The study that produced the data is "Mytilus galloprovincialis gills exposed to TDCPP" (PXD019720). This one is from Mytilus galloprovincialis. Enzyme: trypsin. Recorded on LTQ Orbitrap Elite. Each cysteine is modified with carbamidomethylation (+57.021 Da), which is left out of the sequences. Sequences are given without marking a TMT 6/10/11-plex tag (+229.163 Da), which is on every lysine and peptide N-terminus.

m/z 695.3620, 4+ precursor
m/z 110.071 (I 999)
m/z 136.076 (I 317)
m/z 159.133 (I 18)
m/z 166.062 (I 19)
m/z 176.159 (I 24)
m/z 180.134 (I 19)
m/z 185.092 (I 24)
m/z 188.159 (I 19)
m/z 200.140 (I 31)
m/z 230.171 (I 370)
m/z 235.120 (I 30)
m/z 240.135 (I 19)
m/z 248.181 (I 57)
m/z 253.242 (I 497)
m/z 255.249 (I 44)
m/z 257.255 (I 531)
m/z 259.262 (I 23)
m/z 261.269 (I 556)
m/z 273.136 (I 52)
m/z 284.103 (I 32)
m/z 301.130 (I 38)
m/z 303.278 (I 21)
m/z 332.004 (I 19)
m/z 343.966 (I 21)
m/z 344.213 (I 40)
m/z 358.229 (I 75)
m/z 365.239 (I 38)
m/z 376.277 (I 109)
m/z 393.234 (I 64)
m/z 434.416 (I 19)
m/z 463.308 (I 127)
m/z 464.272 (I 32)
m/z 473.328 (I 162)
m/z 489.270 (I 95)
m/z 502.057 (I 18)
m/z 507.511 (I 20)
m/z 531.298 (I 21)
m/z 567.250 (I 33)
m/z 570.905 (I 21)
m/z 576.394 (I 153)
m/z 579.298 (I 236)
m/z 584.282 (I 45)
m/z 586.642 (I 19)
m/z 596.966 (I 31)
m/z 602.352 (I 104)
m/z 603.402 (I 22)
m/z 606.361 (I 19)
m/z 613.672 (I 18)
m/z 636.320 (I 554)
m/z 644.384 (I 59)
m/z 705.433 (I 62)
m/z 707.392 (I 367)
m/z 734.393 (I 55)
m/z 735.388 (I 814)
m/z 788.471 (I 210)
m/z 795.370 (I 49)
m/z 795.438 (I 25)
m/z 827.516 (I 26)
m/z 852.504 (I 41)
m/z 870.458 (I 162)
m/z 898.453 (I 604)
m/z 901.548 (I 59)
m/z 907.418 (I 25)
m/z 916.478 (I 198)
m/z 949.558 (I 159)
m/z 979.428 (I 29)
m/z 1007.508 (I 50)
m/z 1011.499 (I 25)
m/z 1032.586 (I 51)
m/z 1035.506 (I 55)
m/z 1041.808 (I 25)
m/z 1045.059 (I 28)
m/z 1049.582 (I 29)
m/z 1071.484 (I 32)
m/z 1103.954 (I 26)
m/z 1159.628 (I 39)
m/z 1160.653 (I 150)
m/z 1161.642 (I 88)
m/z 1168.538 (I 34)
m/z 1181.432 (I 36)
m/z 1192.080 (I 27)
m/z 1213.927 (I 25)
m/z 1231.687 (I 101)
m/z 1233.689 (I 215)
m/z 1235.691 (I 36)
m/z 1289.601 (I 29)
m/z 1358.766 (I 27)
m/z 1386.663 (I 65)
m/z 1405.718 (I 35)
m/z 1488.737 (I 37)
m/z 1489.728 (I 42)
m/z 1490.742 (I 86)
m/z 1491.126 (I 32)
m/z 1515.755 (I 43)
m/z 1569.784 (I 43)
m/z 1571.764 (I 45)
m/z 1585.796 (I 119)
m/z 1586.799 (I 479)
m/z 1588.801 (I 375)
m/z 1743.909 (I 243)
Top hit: YADGVYHPSGADRPNPFELSK
Confidence: near certain, 99%
Elemental formula: C120[13C]8H190N30[15N]2O37
Calculated monoisotopic mass: 2777.4179 Da
Precursor error: +0.4 ppm
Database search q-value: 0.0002
Protein match: NAD(P)H oxidase (H2O2-forming) (MGAL_10B090349, A0A8B6GX76)
Ion assignments:
| m/z | ion |
|---|---|
| 110.071 | H immonium |
| 136.076 | Y immonium |
| 185.092 | int. PS |
| 230.171 | cleaved tag |
| 235.120 | int. HP |
| 273.136 | int. YH-28 |
| 301.130 | int. YH |
| 344.213 | y4-18^2+ |
| 365.239 | a1 |
| 376.277 | y1 |
| 393.234 | b1 |
| 463.308 | y2 |
| 464.272 | b2 |
| 576.394 | y3 |
| 579.298 | b3 |
| 584.282 | int. PSGADR |
| 636.320 | b4 |
| 705.433 | y4 |
| 707.392 | y10-18^2+ |
| 735.388 | b5 |
| 852.504 | y5 |
| 870.458 | a6 |
| 898.453 | b6 |
| 949.558 | y6 |
| 1035.506 | b7 |
| 1160.653 | y8 |